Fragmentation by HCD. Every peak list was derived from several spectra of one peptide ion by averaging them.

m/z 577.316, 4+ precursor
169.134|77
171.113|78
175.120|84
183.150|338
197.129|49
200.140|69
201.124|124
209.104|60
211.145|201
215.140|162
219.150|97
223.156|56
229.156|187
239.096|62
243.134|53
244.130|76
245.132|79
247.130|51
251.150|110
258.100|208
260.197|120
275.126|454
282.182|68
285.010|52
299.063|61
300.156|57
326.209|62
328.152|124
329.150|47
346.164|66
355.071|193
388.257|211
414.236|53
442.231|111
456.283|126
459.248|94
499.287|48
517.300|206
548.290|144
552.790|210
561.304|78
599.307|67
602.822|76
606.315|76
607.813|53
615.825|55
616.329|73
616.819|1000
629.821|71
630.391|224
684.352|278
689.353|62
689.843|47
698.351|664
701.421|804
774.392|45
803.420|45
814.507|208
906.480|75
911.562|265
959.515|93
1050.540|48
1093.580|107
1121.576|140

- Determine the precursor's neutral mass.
  Applying (m/z − 1.00728) × 4 yields 2305.235 Da.

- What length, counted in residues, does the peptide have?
  Number of residues: 21.

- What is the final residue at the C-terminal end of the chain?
  Lysine (K).

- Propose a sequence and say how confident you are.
  HHALFLGRGDQYPIALEGALK
Reliability: 99%

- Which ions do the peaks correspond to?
  171.113 internal LG | 183.150 internal PI-CO | 209.104 internal HA | 211.145 internal PI | 215.140 internal LE-CO | 243.134 internal LE | 247.130 a2 | 260.197 y2 | 275.126 b2 | 282.182 internal PIA | 300.156 internal LEG | 328.152 b3-H2O | 329.150 b3-H2O+i | 346.164 b3 | 388.257 y4 | 456.283 y9^2 | 459.248 b4 | 499.287 y5-H2O | 517.300 y5 | 552.790 b10^2 | 606.315 b5 | 607.813 b11-H2O^2 | 616.819 b11^2 | 689.353 b12-H2O^2 | 689.843 b12-NH3^2 | 698.351 b12^2 | 701.421 y7 | 803.420 b14^2 | 814.507 y8 | 911.562 y9

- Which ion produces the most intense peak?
  m/z 616.819 corresponds to b11^2, i.e. the first 11 residues (HHALFLGRGDQ), charge 2+.

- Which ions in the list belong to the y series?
  y2, y4, y5, y7, y8 and y9.

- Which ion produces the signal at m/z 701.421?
  m/z 701.421 is labelled y7, which refers to the last 7 residues (ALEGALK), charge 1+.